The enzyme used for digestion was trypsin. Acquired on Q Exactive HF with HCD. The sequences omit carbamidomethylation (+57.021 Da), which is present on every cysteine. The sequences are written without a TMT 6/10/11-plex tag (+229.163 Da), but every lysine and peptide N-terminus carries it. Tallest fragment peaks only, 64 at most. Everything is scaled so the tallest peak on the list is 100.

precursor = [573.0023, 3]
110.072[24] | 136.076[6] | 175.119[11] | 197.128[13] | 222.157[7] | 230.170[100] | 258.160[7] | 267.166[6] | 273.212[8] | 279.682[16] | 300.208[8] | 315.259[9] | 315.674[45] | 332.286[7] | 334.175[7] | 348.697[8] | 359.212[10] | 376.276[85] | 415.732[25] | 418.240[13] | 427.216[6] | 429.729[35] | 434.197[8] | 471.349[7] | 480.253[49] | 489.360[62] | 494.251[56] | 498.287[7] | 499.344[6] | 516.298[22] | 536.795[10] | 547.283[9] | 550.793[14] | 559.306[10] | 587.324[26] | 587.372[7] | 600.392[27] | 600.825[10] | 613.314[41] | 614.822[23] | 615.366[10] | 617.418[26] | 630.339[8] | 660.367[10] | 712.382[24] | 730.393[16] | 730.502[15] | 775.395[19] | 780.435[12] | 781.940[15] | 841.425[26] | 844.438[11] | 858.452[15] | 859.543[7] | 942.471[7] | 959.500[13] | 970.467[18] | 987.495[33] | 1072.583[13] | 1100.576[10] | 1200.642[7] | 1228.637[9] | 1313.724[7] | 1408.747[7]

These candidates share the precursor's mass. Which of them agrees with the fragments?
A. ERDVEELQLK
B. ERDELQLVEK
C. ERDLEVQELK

A = ERDVEELQLK. Match counts for b and y ions: 17 for A, 5 for B and 8 for C.

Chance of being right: 99%
Ions assigned: y1 (376.28), y2 (489.36), y3 (617.42), y4 (730.50), y5 (859.54), b1 (359.21), b2++ (258.16), b3 (630.34), b3++ (315.67), b5 (858.45), b5++ (429.73), b6 (987.50), b6++ (494.25), b7 (1100.58), b7++ (550.79), b8 (1228.64), b8++ (614.82), y2-H2O (471.35), y3-NH3 (600.39), b2-NH3 (498.29), b3-NH3 (613.31), b4-NH3 (712.38), b5-NH3 (841.43), b6-NH3 (970.47), a6 (959.50), a7 (1072.58), a8 (1200.64), cleaved tag (230.17)
Apparently also in the isolation window: AGTGVDNVDLEAATR, charge 3, m/z 573.30; its peaks: y1 (175.12), y4 (418.24), b4 (516.30), y5 (547.28), b5 (615.37), y6 (660.37), b6 (730.39), y7 (775.40), b7 (844.44)